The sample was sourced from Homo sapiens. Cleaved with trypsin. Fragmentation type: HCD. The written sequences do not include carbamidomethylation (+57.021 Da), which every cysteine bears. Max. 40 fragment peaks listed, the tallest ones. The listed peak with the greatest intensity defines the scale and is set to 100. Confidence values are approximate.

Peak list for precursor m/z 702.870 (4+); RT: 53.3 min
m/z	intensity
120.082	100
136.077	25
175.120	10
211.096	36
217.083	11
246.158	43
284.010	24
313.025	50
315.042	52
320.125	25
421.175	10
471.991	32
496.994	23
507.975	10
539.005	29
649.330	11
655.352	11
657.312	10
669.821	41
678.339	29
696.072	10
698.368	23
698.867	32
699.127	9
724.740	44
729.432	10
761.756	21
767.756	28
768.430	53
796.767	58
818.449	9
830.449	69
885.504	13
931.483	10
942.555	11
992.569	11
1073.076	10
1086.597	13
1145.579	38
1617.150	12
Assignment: DGFTSESTTLEALLRGEGVEKKVDAR
Est. probability: 90%
Chemical formula: C119H198N34O44; Calculated mass: 2807.4301 Da; Neutral mass: 2807.451 Da
Identified fragments: 120.08 -> imm F | 175.12 -> y1 | 217.08 -> SE internal | 246.16 -> y2 | 320.13 -> b3 | 421.18 -> b4 | 698.37 -> precursor-H2O(4+) | 724.74 -> y20(3+) | 767.76 -> y21(3+) | 796.77 -> y22(3+) | 830.45 -> y23(3+) | 885.50 -> y16(2+) | 992.57 -> y18(2+)